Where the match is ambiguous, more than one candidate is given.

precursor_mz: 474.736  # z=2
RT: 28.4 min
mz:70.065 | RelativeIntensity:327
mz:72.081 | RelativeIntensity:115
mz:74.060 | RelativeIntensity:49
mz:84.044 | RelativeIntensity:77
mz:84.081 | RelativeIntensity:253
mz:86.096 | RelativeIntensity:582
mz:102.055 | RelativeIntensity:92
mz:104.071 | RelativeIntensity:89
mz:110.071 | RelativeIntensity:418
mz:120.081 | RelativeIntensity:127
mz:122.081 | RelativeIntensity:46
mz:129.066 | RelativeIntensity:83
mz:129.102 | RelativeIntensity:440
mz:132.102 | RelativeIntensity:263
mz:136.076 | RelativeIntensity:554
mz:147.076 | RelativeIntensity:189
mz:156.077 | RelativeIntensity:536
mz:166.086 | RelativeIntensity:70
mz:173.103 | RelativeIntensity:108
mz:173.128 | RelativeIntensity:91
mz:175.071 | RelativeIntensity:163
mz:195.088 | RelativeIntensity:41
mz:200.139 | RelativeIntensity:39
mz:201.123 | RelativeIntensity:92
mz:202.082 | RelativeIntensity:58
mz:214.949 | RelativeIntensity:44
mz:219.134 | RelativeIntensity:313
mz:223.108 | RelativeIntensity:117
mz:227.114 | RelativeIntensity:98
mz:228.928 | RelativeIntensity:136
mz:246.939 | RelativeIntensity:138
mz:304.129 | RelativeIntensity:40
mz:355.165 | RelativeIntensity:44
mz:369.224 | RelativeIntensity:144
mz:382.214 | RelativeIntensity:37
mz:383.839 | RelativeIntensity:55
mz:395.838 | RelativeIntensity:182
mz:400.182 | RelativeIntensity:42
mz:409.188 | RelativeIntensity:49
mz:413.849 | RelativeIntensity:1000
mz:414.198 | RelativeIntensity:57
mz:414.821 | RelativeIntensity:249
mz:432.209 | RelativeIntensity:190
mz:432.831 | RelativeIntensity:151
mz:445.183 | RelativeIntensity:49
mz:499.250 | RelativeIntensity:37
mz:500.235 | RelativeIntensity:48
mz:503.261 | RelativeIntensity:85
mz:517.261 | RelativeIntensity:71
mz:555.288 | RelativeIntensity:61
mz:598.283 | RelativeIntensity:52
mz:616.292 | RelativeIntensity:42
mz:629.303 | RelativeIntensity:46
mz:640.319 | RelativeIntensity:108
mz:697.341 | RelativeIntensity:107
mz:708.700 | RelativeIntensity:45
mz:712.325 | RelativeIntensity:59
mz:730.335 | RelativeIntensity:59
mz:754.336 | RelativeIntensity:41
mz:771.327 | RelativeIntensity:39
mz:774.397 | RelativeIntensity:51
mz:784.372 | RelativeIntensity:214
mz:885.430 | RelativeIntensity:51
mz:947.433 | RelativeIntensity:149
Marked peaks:
132.102	y1 +L
219.134	y2 +S
517.261	y5 +PSN
774.397	y7 +KE
175.071	b2 +SS
432.209	b4 +KE
616.292	b6 +PS
730.335	b7 +N
409.188	b8²⁺ +S
201.123	y2-H2O
499.250	y5-H2O
500.235	y5-NH3
414.198	b4-H2O
598.283	b6-H2O
712.325	b7-H2O
400.182	b8-H2O²⁺
147.076	a2
70.065	imm P
84.044	imm E-H2O
84.081	imm K-NH3
86.096	imm L/I
102.055	imm E
What it could be:
* SSKEPSNSL | almost certain
Formula: C38H65N11O17; Backbone bonds with an ion: 5 of 8; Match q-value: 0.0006; Protein match: Nuclear receptor coactivator 6 (NCOA6, Q14686); Taxon: Homo sapiens; Order taken from the database: K3-E4, P5-S6
Probable second peptide in the scan: YSGHYIAH, 2+, precursor 474.22. Ions: y1 156.077, y2 227.114, b4 445.183, y4 503.261, y5 640.319, y6 697.341, y7 784.372

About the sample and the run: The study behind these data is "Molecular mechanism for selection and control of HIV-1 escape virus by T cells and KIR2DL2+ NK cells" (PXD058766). Species in the dataset: Homo sapiens and Human immunodeficiency virus 1. Sample details: strain: CD4.221-C*12:02; material: B lymphoblastoid cells; treatment: HIV-1 NL4-3 PolV472A infection; genotype: virus Pol V472A mutant; time: 3 days post infection; extract: HLA class I peptides (W6/32 immunoprecipitation); fraction: odd fraction pool. Data were acquired on peptides that had not been treated with a protease. The mass spectrometer was Q Exactive HF.